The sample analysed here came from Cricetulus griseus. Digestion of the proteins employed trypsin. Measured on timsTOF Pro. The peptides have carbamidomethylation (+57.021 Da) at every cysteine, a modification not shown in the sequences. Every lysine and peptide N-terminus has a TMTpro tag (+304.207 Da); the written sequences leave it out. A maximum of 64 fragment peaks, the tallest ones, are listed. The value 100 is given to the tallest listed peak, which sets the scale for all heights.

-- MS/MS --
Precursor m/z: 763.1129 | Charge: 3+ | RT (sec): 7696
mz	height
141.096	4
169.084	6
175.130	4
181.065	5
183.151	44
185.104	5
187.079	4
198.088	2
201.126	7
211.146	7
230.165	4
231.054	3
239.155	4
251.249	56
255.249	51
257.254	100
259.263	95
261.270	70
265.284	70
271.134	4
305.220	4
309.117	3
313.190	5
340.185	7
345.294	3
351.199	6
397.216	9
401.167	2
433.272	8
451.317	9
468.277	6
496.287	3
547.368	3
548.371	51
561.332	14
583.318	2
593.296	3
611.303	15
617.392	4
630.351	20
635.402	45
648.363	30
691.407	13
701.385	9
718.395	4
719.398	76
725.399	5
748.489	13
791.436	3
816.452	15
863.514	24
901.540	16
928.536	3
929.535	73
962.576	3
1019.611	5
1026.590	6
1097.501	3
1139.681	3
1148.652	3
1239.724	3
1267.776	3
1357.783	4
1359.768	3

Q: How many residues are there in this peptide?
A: The peptide is 17 residues long.

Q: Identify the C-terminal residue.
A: K, that is, lysine.

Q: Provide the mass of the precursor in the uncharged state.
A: Mass (neutral) 2286.317 Da, computed as (m/z − 1.00728) × 3.

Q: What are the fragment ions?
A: int. PLE 340.185 | int. EGVD 401.167 | b_2 433.272 | y_1 451.317 | y_2 548.371 | b_3 561.332 | int. PLEGVD 611.303 | y_3-H2O 617.392 | b_4-H2O 630.351 | y_3 635.402 | b_4 648.363 | a_5 691.407 | b_5-H2O 701.385 | b_5 719.398 | y_4 748.489 | b_6 816.452 | y_5 863.514 | a_7 901.540 | b_7 929.535 | y_6 962.576 | y_7 1019.611 | b_8 1026.590 | b_9 1139.681 | y_8 1148.652

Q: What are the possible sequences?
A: GAQSAPLPLEGVDISPK (99%)

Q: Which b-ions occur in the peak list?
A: b2, b3, b4, b5, b6, b7, b8 and b9.